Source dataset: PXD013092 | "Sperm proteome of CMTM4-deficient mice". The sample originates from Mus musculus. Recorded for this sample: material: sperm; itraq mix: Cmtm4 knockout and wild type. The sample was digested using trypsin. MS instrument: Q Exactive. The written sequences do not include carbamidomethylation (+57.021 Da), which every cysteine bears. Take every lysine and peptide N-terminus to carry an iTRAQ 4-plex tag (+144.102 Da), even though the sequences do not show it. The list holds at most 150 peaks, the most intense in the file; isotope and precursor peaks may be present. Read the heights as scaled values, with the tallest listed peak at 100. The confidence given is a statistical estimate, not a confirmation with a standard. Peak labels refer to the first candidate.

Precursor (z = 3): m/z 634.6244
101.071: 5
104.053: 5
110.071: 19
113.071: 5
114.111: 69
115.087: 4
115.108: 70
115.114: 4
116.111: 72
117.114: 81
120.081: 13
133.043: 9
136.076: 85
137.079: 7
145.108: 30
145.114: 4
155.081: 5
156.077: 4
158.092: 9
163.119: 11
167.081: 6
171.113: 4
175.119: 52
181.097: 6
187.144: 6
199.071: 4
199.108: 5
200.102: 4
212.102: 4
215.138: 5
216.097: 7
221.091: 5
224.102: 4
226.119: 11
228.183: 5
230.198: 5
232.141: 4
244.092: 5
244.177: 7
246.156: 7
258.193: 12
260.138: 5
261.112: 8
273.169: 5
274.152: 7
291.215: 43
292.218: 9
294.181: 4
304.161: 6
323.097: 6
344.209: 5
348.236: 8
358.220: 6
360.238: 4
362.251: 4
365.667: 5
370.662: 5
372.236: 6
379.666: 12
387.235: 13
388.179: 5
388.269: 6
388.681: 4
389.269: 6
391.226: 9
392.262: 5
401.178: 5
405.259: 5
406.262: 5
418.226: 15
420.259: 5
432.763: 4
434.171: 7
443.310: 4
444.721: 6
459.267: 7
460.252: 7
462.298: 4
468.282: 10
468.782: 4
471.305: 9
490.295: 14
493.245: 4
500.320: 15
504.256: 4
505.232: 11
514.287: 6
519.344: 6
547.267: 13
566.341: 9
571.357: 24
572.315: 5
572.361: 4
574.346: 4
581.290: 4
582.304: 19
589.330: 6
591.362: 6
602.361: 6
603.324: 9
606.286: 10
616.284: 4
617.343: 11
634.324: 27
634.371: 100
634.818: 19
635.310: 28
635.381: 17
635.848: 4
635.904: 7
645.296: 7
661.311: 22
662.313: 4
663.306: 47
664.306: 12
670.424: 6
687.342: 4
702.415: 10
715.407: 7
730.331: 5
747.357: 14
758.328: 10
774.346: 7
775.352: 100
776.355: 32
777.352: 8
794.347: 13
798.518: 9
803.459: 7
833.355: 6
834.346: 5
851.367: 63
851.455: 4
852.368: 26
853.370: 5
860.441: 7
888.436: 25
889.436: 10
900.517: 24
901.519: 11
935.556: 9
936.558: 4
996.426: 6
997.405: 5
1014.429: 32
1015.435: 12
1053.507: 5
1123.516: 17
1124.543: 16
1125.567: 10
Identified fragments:
m/z 175.12: y1
m/z 304.16: y2
m/z 505.23: y4
m/z 606.29: y5
m/z 663.31: y6
m/z 794.35: y7
m/z 851.37: y8
m/z 1014.43: y9
m/z 258.19: b1
m/z 418.23: b2
m/z 547.27: b3
m/z 661.31: b4
m/z 775.35: b5
m/z 888.44: b6
m/z 158.09: y1-NH3
m/z 401.18: y3-NH3
m/z 645.30: y6-H2O
m/z 833.36: y8-H2O
m/z 834.35: y8-NH3
m/z 996.43: y9-H2O
m/z 997.41: y9-NH3
m/z 758.33: b5-NH3
m/z 230.20: a1
m/z 747.36: a5
m/z 860.44: a6
m/z 216.10: int. EN-CO
m/z 221.09: int. YG
m/z 244.09: int. EN
m/z 104.05: immonium M
m/z 133.04: immonium C(cam)
m/z 136.08: immonium Y
m/z 145.11: intact tag
m/z 114.11: reporter
m/z 115.11: reporter
m/z 115.11: reporter
m/z 116.11: reporter
m/z 117.11: reporter
m/z 137.08: immonium Y M+1
m/z 662.31: b4 M+1
m/z 664.31: y6 M+1
m/z 776.36: b5 M+1
m/z 777.35: b5 M+2
m/z 852.37: y8 M+1
m/z 853.37: y8 M+2
m/z 889.44: b6 M+1
m/z 1015.44: y9 M+1
Likeliest peptide: ICENNLYGMGTSNER
Estimated confidence: 99%
Elemental formula: C74[13C]3H124N23[15N]O28S2
Calculated monoisotopic mass: 1900.8529 Da
Mass error: -0.8 ppm
Matched intensity: 53%
Bonds covered: 13 of 14
Peptide ends: one end was not made by the enzyme